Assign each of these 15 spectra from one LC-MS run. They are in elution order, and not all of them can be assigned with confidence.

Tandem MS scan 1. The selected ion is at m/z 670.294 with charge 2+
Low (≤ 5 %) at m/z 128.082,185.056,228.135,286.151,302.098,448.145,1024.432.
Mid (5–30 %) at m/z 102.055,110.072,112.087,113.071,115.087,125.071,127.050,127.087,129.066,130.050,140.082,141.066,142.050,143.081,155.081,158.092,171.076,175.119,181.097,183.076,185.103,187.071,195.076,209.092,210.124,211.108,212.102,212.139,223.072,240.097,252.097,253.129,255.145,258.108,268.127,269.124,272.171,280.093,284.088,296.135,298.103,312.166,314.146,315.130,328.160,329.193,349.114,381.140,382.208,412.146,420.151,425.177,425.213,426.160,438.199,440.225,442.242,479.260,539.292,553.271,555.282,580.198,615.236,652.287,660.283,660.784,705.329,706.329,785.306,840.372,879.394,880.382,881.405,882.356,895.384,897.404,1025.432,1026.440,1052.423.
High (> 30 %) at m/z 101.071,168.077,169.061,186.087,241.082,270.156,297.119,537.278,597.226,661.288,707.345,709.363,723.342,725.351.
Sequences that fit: {"QGQEGDP[Oxidation]GP[Oxidation]P[Oxidation]GPR": "75%"}
Annotated peaks: 101.071: a1 | 102.055: imm E | 112.087: imm R-NH3 | 127.087: int GP-CO | 143.081: int P[Oxidation]G-CO | 155.081: int GP | 158.092: a2 | 168.077: b2-H2O | 169.061: b2-NH3 | 171.076: int P[Oxidation]G | 175.119: y1 | 186.087: b2 | 187.071: int EG | 240.097: int QE-H2O | 255.145: y2-NH3 | 258.108: int QE | 268.127: int P[Oxidation]GP | 272.171: y2 | 284.088: int EGD-H2O | 286.151: a3 | 296.135: b3-H2O | 297.119: b3-NH3 | 302.098: int EGD | 312.166: y3-NH3 | 314.146: b3 | 315.130: int GQE | 329.193: y3 | 425.177: b4-H2O | 425.213: y4-NH3 | 426.160: b4-NH3 | 442.242: y4 | 555.282: y5 | 597.226: b6-H2O | 615.236: b6 | 661.288: p-H2O²⁺ | 725.351: y7 | 785.306: b8 | 879.394: y9-H2O | 880.382: y9-NH3 | 897.404: y9 | 1026.440: y10

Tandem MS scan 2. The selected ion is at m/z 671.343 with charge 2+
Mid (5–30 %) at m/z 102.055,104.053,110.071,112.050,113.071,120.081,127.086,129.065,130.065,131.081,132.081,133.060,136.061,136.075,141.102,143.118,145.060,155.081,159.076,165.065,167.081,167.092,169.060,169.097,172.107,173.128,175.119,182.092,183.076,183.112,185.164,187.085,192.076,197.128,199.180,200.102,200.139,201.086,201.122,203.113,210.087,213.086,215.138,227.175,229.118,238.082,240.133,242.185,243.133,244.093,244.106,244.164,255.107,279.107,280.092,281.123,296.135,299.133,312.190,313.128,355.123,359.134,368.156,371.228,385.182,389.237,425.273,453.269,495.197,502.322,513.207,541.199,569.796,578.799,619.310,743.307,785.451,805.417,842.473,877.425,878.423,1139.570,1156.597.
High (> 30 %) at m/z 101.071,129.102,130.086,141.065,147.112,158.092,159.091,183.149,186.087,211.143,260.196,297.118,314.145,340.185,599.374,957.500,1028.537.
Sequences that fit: {"NAQAN[Deamidated]GWPLEIK": "99%"}
Residues the ladder does not order: N1-A2
Annotated peaks: 101.071: imm Q | 102.055: imm E | 129.102: y1-H2O | 130.086: y1-NH3 | 147.112: y1 | 158.092: a2 | 159.091: imm W | 169.060: b2-NH3 | 172.107: int AQ-CO | 183.149: int PL-CO | 186.087: b2 | 200.102: int AQ | 211.143: int PL | 215.138: int LE-CO | 242.185: y2-H2O | 243.133: int LE | 244.093: int AN[Deamidated]G | 244.106: int GW | 260.196: y2 | 296.135: b3-H2O | 297.118: b3-NH3 | 314.145: b3 | 340.185: int PLE | 359.134: int N[Deamidated]GW | 368.156: b4-NH3 | 371.228: y3-H2O | 385.182: b4 | 389.237: y3 | 453.269: int PLEI | 502.322: y4 | 569.796: y10-H2O²⁺ | 578.799: y10²⁺ | 599.374: y5 | 743.307: b7 | 785.451: y6 | 842.473: y7 | 957.500: y8 | 1028.537: y9 | 1139.570: y10-NH3 | 1156.597: y10

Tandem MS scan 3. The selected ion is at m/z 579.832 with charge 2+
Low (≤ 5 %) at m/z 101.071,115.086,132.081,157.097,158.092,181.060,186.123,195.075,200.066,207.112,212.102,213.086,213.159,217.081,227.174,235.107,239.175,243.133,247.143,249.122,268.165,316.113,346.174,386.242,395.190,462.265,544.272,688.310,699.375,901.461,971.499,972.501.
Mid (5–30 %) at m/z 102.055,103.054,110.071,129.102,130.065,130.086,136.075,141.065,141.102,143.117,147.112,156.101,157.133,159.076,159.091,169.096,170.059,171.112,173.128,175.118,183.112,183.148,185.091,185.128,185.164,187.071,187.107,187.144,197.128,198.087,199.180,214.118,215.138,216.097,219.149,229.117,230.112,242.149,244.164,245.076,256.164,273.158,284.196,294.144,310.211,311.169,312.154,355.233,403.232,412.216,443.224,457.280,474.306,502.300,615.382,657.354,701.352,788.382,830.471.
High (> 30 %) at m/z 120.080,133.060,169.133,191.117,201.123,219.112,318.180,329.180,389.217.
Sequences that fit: {"AFVAIITNPVN": "99%"}
Residues the ladder does not order: A1-F2, P9-V10
Annotated peaks: 120.080: imm F | 133.060: y1 | 191.117: a2 | 214.118: y2-H2O | 219.112: b2 | 284.196: int VAI | 311.169: y3-H2O | 312.154: y3-NH3 | 318.180: b3 | 329.180: y3 | 389.217: b4 | 412.216: int TNPV | 443.224: y4 | 474.306: a5 | 502.300: b5 | 544.272: y5 | 615.382: b6 | 657.354: y6 | 830.471: b8

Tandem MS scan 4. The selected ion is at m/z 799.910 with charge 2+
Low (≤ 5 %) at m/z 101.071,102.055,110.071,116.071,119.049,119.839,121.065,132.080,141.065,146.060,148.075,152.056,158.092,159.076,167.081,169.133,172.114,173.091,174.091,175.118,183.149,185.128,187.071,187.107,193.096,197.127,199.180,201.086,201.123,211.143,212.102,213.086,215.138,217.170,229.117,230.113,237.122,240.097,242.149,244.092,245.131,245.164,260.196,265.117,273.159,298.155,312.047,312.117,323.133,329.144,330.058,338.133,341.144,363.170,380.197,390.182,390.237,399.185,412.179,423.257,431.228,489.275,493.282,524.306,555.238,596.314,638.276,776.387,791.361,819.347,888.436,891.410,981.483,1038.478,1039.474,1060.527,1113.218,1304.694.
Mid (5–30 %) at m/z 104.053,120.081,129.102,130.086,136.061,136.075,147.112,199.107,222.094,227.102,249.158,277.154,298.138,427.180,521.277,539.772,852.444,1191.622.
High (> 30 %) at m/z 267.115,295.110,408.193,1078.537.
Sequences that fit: {"MYLLPEAEQTYLK": "99%"}
Residues the ladder does not order: M1-Y2, A7-Q9
Annotated peaks: 101.071: imm Q | 102.055: imm E | 104.053: imm M | 129.102: y1-H2O | 130.086: y1-NH3 | 136.075: imm Y | 147.112: y1 | 173.091: int EA-CO | 183.149: int LP-CO | 199.107: int PE-CO | 201.086: int EA | 211.143: int LP | 212.102: int QT-H2O | 227.102: int PE | 230.113: int QT | 237.122: int TY-CO | 249.158: int YL-CO | 260.196: y2 | 265.117: int TY | 267.115: a2 | 277.154: int YL | 295.110: b2 | 298.138: int PEA | 329.144: int AEQ | 380.197: a3 | 390.182: b3-H2O | 390.237: int YLL | 408.193: b3 | 423.257: y3 | 427.180: int PEAE | 493.282: a4 | 521.277: b4 | 524.306: y4 | 539.772: y9²⁺ | 555.238: int PEAEQ | 596.314: y10²⁺ | 852.444: y7 | 981.483: y8 | 1060.527: y9-H2O | 1078.537: y9 | 1191.622: y10 | 1304.694: y11

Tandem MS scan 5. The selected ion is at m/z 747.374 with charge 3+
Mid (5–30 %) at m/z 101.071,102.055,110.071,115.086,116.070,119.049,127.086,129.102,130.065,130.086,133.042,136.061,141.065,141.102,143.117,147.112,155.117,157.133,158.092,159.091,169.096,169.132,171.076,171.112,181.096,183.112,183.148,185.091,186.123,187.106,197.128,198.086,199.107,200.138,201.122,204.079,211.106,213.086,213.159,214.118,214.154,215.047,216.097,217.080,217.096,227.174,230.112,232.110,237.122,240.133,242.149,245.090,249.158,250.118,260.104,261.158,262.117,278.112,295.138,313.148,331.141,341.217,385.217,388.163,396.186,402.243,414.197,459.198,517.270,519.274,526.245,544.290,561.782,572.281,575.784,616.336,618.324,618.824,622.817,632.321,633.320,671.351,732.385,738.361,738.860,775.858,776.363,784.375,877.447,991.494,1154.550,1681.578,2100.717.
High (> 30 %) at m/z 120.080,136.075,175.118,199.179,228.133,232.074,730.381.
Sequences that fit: {"AC[Carbamidomethyl]VQIVPTNTYNFNVDNIR at M+2": "99%"}
Residues the ladder does not order: A1-C2, P7-T10, N17-I18
Annotated peaks: 101.071: imm Q | 120.080: imm F | 133.042: imm C(cam) | 136.075: imm Y | 158.092: y1-NH3 | 175.118: y1 | 204.079: a2 | 232.074: b2 | 295.138: int PTN-H2O | 313.148: int PTN | 331.141: b3 | 341.217: int VQI | 385.217: y3-NH3 | 388.163: int C[Carbamidomethyl]VQ | 402.243: y3 | 414.197: int PTNT | 459.198: b4 | 517.270: y4 | 544.290: a5 | 572.281: b5 | 616.336: y5 | 671.351: b6 | 730.381: y6 | 775.858: y13-NH3²⁺ | 776.363: y13-NH3²⁺ M+1 | 784.375: y13²⁺ | 877.447: y7 | 991.494: y8 | 1154.550: y9

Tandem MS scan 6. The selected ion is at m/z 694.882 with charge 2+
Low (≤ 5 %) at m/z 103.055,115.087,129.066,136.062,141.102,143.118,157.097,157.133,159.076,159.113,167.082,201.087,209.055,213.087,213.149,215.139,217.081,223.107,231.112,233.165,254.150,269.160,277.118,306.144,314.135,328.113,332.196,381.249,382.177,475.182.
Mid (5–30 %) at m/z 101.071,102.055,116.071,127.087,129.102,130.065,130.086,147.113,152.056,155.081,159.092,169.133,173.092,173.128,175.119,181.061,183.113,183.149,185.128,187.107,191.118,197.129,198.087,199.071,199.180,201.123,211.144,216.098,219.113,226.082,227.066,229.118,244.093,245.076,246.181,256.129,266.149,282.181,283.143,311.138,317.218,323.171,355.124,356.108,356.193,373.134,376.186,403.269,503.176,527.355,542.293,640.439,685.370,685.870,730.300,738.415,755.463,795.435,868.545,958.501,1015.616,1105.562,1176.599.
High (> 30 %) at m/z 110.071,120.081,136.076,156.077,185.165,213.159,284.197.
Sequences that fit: {"VLAFYGPVSVSLH": "99%"}
Residues the ladder does not order: V1-L2, P7-V8, S9-V10
Annotated peaks: 110.071: imm H | 120.081: imm F | 127.087: int GP-CO | 136.076: imm Y | 155.081: int GP | 156.077: y1 | 157.133: int LA-CO | 159.113: int VS-CO | 169.133: int PV-CO | 173.128: int SL-CO | 183.113: int SL-H2O | 185.128: int LA | 185.165: a2 | 187.107: int VS | 191.118: int AF-CO | 197.129: int PV | 201.123: int SL | 213.159: b2 | 219.113: int AF | 254.150: int GPV | 269.160: y2 | 283.143: int FY-CO | 284.197: b3 | 311.138: int FY | 332.196: int LAF | 356.193: y3 | 382.177: int AFY | 542.293: y5 | 685.870: p-H2O²⁺ | 738.415: y7 | 795.435: y8 | 958.501: y9 | 1105.562: y10 | 1176.599: y11

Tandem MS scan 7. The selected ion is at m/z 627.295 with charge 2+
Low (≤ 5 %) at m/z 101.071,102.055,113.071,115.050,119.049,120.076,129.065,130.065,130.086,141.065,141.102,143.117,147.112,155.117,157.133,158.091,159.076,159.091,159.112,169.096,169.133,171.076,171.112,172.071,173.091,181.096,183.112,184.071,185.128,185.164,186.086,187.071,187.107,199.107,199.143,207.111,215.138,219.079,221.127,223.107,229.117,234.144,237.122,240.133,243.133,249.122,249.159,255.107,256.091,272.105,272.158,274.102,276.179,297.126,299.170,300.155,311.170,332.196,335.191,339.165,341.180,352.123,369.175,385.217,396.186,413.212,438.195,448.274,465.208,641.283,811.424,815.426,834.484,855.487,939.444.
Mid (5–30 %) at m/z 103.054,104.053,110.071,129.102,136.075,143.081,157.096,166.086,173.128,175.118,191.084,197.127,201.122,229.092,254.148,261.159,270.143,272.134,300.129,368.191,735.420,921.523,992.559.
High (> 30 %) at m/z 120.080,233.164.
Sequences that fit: {"GGNAIDASIASMF": "65%"}
Annotated peaks: 104.053: imm M | 115.050: b2 | 120.080: imm F | 166.086: y1 | 229.092: b3 | 254.148: int ASI-H2O | 256.091: int DAS-H2O | 272.134: a4 | 272.158: int ASI | 274.102: int DAS | 297.126: y2 | 299.170: int NAI | 300.129: b4 | 300.155: int AID | 385.217: a5 | 396.186: b5-NH3 | 413.212: b5 | 939.444: b11-H2O

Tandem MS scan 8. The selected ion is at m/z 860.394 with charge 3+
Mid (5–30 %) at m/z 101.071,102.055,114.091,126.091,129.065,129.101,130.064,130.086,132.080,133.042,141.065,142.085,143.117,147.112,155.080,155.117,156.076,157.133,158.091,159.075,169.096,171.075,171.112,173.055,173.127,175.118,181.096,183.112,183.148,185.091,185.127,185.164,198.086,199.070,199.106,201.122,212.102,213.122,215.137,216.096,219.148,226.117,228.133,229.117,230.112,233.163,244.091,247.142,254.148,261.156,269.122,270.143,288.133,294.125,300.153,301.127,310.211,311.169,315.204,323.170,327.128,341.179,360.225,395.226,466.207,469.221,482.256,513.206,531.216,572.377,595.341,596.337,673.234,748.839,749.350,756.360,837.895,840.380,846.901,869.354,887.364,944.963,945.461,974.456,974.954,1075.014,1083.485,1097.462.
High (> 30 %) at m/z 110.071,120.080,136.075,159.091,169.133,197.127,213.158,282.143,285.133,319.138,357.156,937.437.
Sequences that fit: {"DGATWC[Carbamidomethyl]PVPVIGTQC[Carbamidomethyl]PSSSIFHY": "99%"}
Residues the ladder does not order: D1-G2, T4-W5, P7-V8, P9-V10, I11-Q14, S17-I20, H22-Y23
Annotated peaks: 101.071: imm Q | 110.071: imm H | 120.080: imm F | 133.042: imm C(cam) | 136.075: imm Y | 159.091: imm W | 173.055: b2 | 212.102: int GAT-H2O | 216.096: a3 | 230.112: int GAT | 244.091: b3 | 301.127: y2-H2O | 310.211: int PVI | 319.138: y2 | 327.128: b4-H2O | 357.156: int C[Carbamidomethyl]PV | 466.207: y3 | 469.221: y8²⁺ | 513.206: b5-H2O | 531.216: b5 | 596.337: int PVIGTQ | 673.234: b6-H2O | 748.839: y13²⁺ | 837.895: y15-H2O²⁺ | 840.380: y7 | 846.901: y15²⁺ | 869.354: b8-H2O | 887.364: b8 | 937.437: y8 | 944.963: y17²⁺ | 945.461: y17²⁺ M+1 | 1083.485: b10 | 1097.462: y9

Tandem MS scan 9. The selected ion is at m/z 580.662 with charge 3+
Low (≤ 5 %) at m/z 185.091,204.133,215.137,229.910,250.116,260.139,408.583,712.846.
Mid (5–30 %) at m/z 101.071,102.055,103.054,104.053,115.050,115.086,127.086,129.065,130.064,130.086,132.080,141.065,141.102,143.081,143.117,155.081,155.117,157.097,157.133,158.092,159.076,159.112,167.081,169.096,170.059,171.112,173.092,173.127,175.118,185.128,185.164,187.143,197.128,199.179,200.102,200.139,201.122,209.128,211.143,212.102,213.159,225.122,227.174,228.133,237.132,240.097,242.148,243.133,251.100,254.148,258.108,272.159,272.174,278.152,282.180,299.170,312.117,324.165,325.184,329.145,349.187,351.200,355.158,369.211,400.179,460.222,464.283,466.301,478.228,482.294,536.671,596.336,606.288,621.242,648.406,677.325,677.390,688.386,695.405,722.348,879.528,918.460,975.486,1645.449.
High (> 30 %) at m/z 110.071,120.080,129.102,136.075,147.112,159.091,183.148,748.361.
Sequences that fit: {"LAPIASIVGGIAAQEAMK": "99%"}
Residues the ladder does not order: L1-A2, I4-A5, S6-V8
Annotated peaks: 101.071: imm Q | 102.055: imm E | 104.053: imm M | 129.102: y1-H2O | 130.086: y1-NH3 | 147.112: y1 | 157.133: a2 | 185.128: b2 | 228.133: int GGI | 242.148: int GIA | 254.148: int IAS-H2O | 260.139: y2-H2O | 272.159: int IAS | 278.152: y2 | 282.180: b3 | 299.170: int GGIA | 329.145: int AQE | 349.187: y3 | 369.211: int PIAS | 400.179: int AAQE | 460.222: y4-H2O | 466.301: b5 | 478.228: y4 | 482.294: int PIASI | 606.288: y5 | 648.406: b7-H2O | 677.325: y6 | 748.361: y7 | 879.528: b10 | 918.460: y9 | 975.486: y10

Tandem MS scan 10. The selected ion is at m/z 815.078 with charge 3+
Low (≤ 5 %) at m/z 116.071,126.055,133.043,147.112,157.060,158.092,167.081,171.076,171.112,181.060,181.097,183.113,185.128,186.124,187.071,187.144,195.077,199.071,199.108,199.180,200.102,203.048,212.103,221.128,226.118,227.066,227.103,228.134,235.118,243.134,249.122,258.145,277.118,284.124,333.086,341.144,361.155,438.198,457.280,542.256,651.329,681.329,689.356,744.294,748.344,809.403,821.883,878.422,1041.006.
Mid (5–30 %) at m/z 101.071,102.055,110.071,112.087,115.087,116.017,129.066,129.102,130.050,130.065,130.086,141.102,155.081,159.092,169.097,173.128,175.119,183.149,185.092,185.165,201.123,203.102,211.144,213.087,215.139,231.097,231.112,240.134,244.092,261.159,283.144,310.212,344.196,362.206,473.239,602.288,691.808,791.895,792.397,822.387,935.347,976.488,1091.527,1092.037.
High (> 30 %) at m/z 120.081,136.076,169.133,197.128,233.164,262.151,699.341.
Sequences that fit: {"IFTEPVIFLGC[Carbamidomethyl]DITHPPAGDSR at M+1": "99%"}
Residues the ladder does not order: I1-F2, P5-V6, G10-H15, P17-D20
Annotated peaks: 102.055: imm E | 110.071: imm H | 112.087: imm R-NH3 | 120.081: imm F | 133.043: imm C(cam) | 158.092: y1-NH3 | 175.119: y1 | 226.118: int PAG | 233.164: a2 | 244.092: int AGD | 261.159: b2 | 262.151: y2 | 310.212: int PVI | 333.086: int GC[Carbamidomethyl]D | 341.144: int PAGD | 344.196: b3-H2O | 362.206: b3 | 438.198: int PPAGD | 457.280: int PVIF | 473.239: b4-H2O | 602.288: y6 | 681.329: y7-H2O | 691.808: y13²⁺ | 699.341: y7 | 748.344: y14²⁺ | 821.883: y15²⁺ | 822.387: y15²⁺ M+1 | 878.422: y16²⁺ | 976.488: y18²⁺ | 1041.006: y19²⁺ | 1091.527: y20²⁺ | 1092.037: y20²⁺ M+1

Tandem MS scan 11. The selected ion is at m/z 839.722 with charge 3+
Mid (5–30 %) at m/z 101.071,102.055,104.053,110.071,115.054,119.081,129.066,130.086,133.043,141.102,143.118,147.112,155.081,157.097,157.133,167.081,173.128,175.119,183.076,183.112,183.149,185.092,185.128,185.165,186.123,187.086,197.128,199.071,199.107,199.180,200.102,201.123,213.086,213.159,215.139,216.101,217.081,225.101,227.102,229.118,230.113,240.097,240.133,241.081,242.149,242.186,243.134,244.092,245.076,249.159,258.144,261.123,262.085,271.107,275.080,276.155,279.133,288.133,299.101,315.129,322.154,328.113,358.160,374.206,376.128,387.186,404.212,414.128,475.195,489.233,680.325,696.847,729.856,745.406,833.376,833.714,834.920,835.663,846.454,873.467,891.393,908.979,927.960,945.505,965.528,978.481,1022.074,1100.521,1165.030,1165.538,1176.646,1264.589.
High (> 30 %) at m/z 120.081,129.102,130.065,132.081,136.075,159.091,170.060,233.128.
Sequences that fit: {"WEDETWYLKPYLDEIEEEK at M+2": "99%"}
Residues the ladder does not order: D3-E4, Y7-L8, P10-L12, D13-E17
Annotated peaks: 102.055: imm E | 129.102: y1-H2O | 130.086: y1-NH3 | 136.075: imm Y | 147.112: y1 | 159.091: imm W | 258.144: y2-H2O | 276.155: y2 | 288.133: a2 | 358.160: int LDE | 374.206: int PYL | 387.186: y3-H2O | 489.233: int PYLD | 696.847: y11²⁺ | 833.376: p-NH3³⁺ | 833.714: p-NH3³⁺ M+1 | 834.920: y13²⁺ | 891.393: y7 | 927.960: y14²⁺ | 978.481: y15²⁺ | 1100.521: y17²⁺ | 1165.030: y18²⁺ | 1165.538: y18²⁺ M+1 | 1264.589: y10

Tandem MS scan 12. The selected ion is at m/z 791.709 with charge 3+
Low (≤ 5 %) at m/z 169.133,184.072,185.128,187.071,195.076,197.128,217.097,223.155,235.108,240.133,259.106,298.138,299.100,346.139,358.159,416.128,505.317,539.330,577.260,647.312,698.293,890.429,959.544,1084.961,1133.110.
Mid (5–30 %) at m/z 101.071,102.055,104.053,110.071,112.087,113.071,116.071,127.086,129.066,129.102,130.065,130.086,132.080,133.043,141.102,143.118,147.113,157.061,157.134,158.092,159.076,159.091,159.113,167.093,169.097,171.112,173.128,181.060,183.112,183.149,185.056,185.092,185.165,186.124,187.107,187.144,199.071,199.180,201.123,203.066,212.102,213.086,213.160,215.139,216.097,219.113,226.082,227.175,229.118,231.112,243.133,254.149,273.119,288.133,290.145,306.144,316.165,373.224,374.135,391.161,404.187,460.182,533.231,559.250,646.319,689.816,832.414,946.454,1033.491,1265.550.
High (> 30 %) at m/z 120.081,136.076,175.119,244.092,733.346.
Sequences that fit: {"NEFSVFASLLN[Deamidated]DSNVSLENDR at M+2": "90%"}
Residues the ladder does not order: N1-E2, S4-V5, F6-D12
Annotated peaks: 102.055: imm E | 112.087: imm R-NH3 | 120.081: imm F | 158.092: y1-NH3 | 159.076: int AS | 159.113: int SV-CO | 169.097: int SV-H2O | 173.128: int SL-CO | 175.119: y1 | 183.112: int SL-H2O | 185.056: int DS-H2O | 187.107: int SV | 199.180: int LL-CO | 201.123: int SL | 203.066: int DS | 215.139: int LE-CO | 216.097: a2 | 217.097: int FS-H2O | 219.113: int FA | 226.082: b2-H2O | 227.175: int LL | 229.118: int LN[Deamidated] | 235.108: int FS | 243.133: int LE | 244.092: b2 | 273.119: y2-NH3 | 288.133: int FAS-H2O | 290.145: y2 | 306.144: int FAS | 374.135: b3-NH3 | 391.161: b3 | 404.187: y3 | 460.182: b4-H2O | 533.231: y4 | 559.250: b5-H2O | 577.260: b5 | 646.319: y5 | 733.346: y6 | 832.414: y7 | 946.454: y8 | 1033.491: y9

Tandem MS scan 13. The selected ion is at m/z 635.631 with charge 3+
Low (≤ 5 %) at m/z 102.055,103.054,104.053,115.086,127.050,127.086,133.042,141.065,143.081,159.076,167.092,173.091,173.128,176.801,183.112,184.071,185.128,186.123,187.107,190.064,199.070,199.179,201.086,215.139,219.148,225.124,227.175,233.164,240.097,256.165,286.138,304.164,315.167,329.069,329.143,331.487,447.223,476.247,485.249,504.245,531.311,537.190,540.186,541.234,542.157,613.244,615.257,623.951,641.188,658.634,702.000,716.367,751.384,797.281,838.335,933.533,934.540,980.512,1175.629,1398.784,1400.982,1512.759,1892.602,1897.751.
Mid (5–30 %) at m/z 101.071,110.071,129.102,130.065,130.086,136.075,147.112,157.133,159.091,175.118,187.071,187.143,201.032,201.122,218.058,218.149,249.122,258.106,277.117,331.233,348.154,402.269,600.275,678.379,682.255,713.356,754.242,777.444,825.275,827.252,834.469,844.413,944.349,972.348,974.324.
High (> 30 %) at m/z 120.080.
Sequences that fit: {"GC[Carbamidomethyl]GEAAADAFVGVFEALAK + a sodium ion in place of a proton (+21.982 Da) (site open)": "90%"}
Annotated peaks: 102.055: imm E | 115.086: int AA-CO | 120.080: imm F | 129.102: y1-H2O | 130.086: y1-NH3 | 133.042: imm C(cam) | 143.081: int AA | 147.112: y1 | 157.133: int AL-CO | 159.076: int GE-CO | 173.091: int EA-CO | 185.128: int AL | 187.071: int GE | 190.064: a2 | 201.086: int EA | 201.122: y2-NH3 | 218.058: b2 | 218.149: y2 | 240.097: int GEA-H2O | 249.122: int FE-CO | 256.165: int VGV | 258.106: int GEA | 277.117: int FE | 304.164: int FVG | 329.143: int GEAA | 331.233: y3 | 348.154: int FEA | 402.269: y4 | 447.223: int VFEA | 531.311: y5 | 678.379: y6 | 751.384: y15²⁺ | 754.242: b8 | 777.444: y7 | 797.281: a9 | 825.275: b9 | 834.469: y8 | 844.413: y17²⁺ | 933.533: y9 | 934.540: y9 M+1 | 944.349: a10 | 972.348: b10

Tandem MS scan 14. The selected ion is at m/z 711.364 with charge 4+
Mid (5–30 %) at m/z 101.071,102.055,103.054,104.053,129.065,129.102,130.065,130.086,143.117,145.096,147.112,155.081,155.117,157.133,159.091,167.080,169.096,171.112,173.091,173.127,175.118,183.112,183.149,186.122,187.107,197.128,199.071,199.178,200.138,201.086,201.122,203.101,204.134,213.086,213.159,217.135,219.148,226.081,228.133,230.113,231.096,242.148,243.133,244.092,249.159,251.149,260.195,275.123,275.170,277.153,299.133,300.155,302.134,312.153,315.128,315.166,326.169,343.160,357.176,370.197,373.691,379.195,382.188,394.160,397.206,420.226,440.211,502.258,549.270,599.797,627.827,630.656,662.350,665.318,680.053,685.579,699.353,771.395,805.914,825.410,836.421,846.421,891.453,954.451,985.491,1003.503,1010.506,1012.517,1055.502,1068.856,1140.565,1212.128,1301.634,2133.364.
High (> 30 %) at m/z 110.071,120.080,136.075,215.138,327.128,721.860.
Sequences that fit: {"MIHHLNLGSPDNLVFVTEYIEC[Carbamidomethyl]LK": "99%"}
Residues the ladder does not order: M1-H3, H4-N6, L7-S9, P10-N12, F15-V16
Annotated peaks: 102.055: imm E | 104.053: imm M | 110.071: imm H | 120.080: imm F | 129.102: y1-H2O | 130.086: y1-NH3 | 136.075: imm Y | 147.112: y1 | 217.135: a2 | 260.195: y2 | 327.128: int PDN | 343.160: int DNL | 373.691: b6²⁺ | 382.188: b3 | 394.160: int TEY | 420.226: y3 | 440.211: int PDNL | 502.258: b9²⁺ | 549.270: y4 | 662.350: y5 | 665.318: b12²⁺ | 721.860: b13²⁺ | 771.395: b14²⁺ | 805.914: y13-NH3²⁺ | 825.410: y6 | 836.421: b15-NH3²⁺ | 954.451: y7 | 985.491: b9-H2O | 1003.503: b9 | 1055.502: y8 | 1301.634: y10

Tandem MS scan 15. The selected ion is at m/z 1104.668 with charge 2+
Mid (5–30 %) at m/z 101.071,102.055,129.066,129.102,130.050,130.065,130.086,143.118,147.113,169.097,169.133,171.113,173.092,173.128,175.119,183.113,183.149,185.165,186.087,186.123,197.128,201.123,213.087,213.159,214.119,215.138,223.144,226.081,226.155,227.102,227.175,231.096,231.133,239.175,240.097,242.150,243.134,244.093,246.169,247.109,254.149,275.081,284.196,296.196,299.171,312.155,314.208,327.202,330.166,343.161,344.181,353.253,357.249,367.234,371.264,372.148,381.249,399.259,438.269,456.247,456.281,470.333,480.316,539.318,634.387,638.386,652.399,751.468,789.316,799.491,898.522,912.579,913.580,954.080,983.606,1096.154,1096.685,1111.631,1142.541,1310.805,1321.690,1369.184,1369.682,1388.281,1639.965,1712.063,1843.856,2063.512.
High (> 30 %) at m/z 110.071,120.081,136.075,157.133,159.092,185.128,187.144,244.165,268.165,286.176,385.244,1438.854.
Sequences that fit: {"IATIVATVENVLAIVTEIIPK at M+1": "99%"}
Residues the ladder does not order: I1-A2, V5-V8, N10-V11, V15-E17
Annotated peaks: 102.055: imm E | 129.102: y1-H2O | 130.086: y1-NH3 | 147.113: y1 | 157.133: a2 | 185.128: b2 | 226.155: y2-H2O | 244.165: y2 | 268.165: b3-H2O | 284.196: int IVA | 286.176: b3 | 296.196: int TIV-H2O | 312.155: int TVE-H2O | 314.208: int TIV | 327.202: int NVL | 330.166: int TVE | 343.161: int VEN | 344.181: int TEI | 357.249: y3 | 371.264: a4 | 381.249: b4-H2O | 385.244: int ATIV | 399.259: b4 | 456.247: int ENVL | 470.333: y4 | 480.316: b5-H2O | 652.399: b7-H2O | 751.468: b8-H2O | 799.491: y7 | 898.522: b9 | 912.579: y8 | 913.580: y8 M+1 | 983.606: y9 | 1096.685: y10 | 1111.631: b11 | 1438.854: y13

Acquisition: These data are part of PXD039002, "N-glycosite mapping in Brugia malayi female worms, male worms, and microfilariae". Biological source: Brugia malayi. The sample: material: microfilariae; time: microfilariae; treatment: PNGase F deglycosylation in 18O water; extract: total tryptic peptides (no enrichment). Digestion enzyme: trypsin. The instrument was Q Exactive, and the fragmentation method was HCD.